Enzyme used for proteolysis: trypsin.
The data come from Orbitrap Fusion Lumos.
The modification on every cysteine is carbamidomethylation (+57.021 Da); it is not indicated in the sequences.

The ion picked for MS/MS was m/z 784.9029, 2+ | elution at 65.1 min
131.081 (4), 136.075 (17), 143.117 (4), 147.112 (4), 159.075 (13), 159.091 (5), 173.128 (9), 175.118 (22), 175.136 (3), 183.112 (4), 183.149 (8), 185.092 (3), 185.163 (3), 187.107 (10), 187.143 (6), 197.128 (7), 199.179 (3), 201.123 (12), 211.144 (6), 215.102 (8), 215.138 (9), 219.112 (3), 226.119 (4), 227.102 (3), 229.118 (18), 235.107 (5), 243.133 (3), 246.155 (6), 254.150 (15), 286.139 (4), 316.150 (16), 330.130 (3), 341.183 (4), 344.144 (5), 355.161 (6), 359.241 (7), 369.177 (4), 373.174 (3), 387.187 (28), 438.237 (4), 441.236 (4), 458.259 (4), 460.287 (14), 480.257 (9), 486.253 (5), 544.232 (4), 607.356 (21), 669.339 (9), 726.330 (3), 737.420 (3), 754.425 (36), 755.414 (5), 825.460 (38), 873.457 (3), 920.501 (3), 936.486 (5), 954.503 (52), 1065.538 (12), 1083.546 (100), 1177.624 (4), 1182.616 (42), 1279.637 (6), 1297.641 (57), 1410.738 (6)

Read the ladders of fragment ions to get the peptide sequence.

The precursor ion (m/z 784.9029, charge 2+) has a neutral mass of 1567.791 Da.

y series (read from the C-terminus; start 19.018, water plus a proton):
y1 175.118: +156.100 = R
y2 246.155: +71.037 = A
y3 359.241: +113.086 = L/I
y4 460.287: +101.046 = T
y5 607.356: +147.069 = F
y6 754.425: +147.069 = F
y7 825.460: +71.035 = A
y8 954.503: +129.043 = E
y9 1083.546: +129.043 = E
y10 1182.616: +99.070 = V
y11 1297.641: +115.025 = possibly D
From the final y ion to the full peptide (MH+): 271.16 = a stretch that the mass alone does not identify

b ions: N-terminus first, starting mass one proton (1.007):
b2 159.075: +158.068 = a gap that fits A + S, or G + T (order open)
b4 387.187: +228.112 = a gap that fits D + L/I, or E + V, or M + P (order open)
b5 486.253: +99.066 = V

From b 159.075, y 1297.641 and the neutral mass: 113.09 = L/I

Reading, N- to C-terminus: <gap 158.068>L<gap 115.025>VEEAFFTLAR (unresolved stretches are given as masses). L is written for L/I.

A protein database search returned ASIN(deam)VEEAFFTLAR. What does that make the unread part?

The gap of 158.068 is AS, calculated 158.069.
The gap of 115.025 is N(deam), calculated 115.027.
Peptide mass: 1567.788 Da (calculated).

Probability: 0.99
What each peak is: 1083.546 = y(9), 1297.641 = y(11), 954.503 = y(8), 1182.616 = y(10), 825.460 = y(7), 754.425 = y(6), 387.187 = b(4), 175.118 = y(1), 607.356 = y(5), 229.118 = internal-IN(deam), 316.150 = internal-SIN(deam), 254.150 = b(3)-H2O, 460.287 = y(4), 159.075 = b(2), 1065.538 = y(9)-H2O, 201.123 = internal-SI, 187.107 = internal-N(deam)V-CO, 173.128 = internal-SI-CO, 215.138 = internal-TL, 215.102 = internal-N(deam)V, 359.241 = y(3), 197.128 = internal-TL-H2O, 187.143 = internal-TL-CO, 246.155 = y(2), 1279.637 = y(11)-H2O, 486.253 = b(5), 936.486 = y(8)-H2O, 344.144 = internal-N(deam)VE, 131.081 = a(2), 183.112 = internal-SI-H2O, 458.259 = a(5), 369.177 = b(4)-H2O, 330.130 = internal-EEA, 726.330 = b(7)-H2O, 219.112 = internal-AF